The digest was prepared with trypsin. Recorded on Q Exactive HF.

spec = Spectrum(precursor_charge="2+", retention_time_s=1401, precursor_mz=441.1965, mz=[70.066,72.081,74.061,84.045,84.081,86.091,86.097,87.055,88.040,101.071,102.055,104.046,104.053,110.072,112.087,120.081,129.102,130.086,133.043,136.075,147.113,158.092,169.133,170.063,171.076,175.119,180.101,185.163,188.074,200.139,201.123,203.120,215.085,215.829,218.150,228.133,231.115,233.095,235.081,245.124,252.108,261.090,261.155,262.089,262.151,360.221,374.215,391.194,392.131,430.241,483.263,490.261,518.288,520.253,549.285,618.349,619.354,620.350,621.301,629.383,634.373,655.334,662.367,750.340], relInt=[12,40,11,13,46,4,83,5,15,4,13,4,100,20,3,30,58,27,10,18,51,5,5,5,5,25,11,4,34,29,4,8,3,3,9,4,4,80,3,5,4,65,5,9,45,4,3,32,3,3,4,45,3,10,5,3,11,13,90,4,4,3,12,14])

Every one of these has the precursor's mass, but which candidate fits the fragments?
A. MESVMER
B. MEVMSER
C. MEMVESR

Best fit: C
The matched b and y ions number 4 for A, 5 for B and 8 for C.

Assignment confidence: very high, 99%
Fragment matches:
175.119: y1
262.151: y2
391.194: y3
490.261: y4
621.301: y5
750.340: y6
261.090: b2
392.131: b3
158.092: y1-NH3
245.124: y2-NH3
233.095: a2
203.120: MV-CO internal
231.115: MV internal
72.081: V immonium
84.045: E-H2O immonium
102.055: E immonium
104.053: M immonium
112.087: R-NH3 immonium